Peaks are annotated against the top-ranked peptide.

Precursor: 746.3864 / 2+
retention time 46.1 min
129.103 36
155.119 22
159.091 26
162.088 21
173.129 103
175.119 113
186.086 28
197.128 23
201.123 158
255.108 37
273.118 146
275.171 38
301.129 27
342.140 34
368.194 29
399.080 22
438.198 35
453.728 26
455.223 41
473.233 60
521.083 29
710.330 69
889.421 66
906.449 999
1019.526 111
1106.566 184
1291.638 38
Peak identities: y1 +R 175.119, y5 710.330, y7 +PV 906.449, y7 2+ 453.728, y8 +L 1019.526, y9 +S 1106.566, y11 +GQ 1291.638, b2 +LS 201.123, b5 +GQS 473.233, y7-NH3 889.421, b4-H2O 368.194, b5-H2O 455.223, a2 173.129, internal-GQ 186.086, internal-PV 197.128, internal-SGQ-H2O 255.108, internal-SGQ 273.118
Peptide matches:
1) LSGQSLPVFMQER (confidence 0.99)
PTMs: none
Formula: C65H106N18O20S
Theoretical neutral mass: 1490.7551 Da
Precursor mass error: +2.1 ppm
Protein match: Beta-lactamase family protein (CCNA_01638, A0A0H3C8K6)
Species: Caulobacter vibrioides
Precursor neutral mass: 1490.758 Da
Stretches of unproven order: L1-S2, G3-Q4, P7-V8, F9-E12

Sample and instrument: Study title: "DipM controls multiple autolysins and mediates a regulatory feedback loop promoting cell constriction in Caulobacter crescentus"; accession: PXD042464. In terms of species, the sample is from Caulobacter vibrioides. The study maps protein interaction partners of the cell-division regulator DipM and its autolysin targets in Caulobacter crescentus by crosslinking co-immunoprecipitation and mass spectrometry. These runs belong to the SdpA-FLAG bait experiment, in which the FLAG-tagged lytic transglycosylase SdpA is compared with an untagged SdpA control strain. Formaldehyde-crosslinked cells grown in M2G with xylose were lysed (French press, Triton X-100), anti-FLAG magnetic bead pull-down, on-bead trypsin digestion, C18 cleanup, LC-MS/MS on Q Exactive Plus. Experimental condition: strain: NA1000 derivative; material: cells; extract: anti-FLAG co-immunoprecipitation after formaldehyde crosslinking. Enzyme used for proteolysis: trypsin. Instrument used: Q Exactive Plus. Fragmentation used: HCD.